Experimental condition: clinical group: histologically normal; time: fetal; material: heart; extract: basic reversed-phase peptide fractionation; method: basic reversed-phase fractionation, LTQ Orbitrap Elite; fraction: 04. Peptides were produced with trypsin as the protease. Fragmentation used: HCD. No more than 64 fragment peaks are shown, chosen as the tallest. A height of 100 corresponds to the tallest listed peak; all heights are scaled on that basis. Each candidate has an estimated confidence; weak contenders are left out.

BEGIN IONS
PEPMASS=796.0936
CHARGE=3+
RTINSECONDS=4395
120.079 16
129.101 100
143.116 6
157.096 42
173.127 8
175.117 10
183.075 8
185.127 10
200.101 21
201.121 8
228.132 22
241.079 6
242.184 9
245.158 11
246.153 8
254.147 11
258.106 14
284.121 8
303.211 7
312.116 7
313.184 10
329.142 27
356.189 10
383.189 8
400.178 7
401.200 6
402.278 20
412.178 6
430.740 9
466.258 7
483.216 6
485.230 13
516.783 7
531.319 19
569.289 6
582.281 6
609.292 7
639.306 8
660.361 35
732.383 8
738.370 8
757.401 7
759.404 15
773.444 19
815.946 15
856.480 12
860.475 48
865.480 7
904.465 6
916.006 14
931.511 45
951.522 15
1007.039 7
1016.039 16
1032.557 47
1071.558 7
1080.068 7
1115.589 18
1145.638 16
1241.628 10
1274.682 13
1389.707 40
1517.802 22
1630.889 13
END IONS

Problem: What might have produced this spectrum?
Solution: [Carbamyl]-IAQEATVLKDELTASLEEVRK
Certainty: fairly confident

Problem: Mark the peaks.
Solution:
mz,ion
129.101,a1
157.096,b1
173.127,internal TV-CO
200.101,internal AQ
201.121,internal TV
228.132,b2
242.184,internal LK
258.106,internal QE
303.211,y2
329.142,internal AQE
356.189,b3
400.178,internal AQEA
401.200,internal EATV
402.278,y3
430.740,y7++
466.258,y8++
485.230,b4
516.783,y9++
531.319,y4
639.306,b6-H2O
660.361,y5
738.370,b7-H2O
759.404,y13++
773.444,y6
815.946,y14++
856.480,y15-H2O++
860.475,y7
865.480,y15++
916.006,y16++
931.511,y8
951.522,y17++
1007.039,y18-H2O++
1016.039,y18++
1032.557,y9
1071.558,y19-NH3++
1080.068,y19++
1115.589,y20++
1145.638,y10
1241.628,b11
1274.682,y11
1389.707,y12
1517.802,y13
1630.889,y14

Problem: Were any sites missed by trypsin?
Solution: 2 missed: after K9 and R20.

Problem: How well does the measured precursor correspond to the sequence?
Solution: theoretical_mz=796.0990; error=-6.8 ppm.

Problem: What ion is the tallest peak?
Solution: For m/z 129.101, the assignment is a1: the first residue (I), charge 1+, minus CO.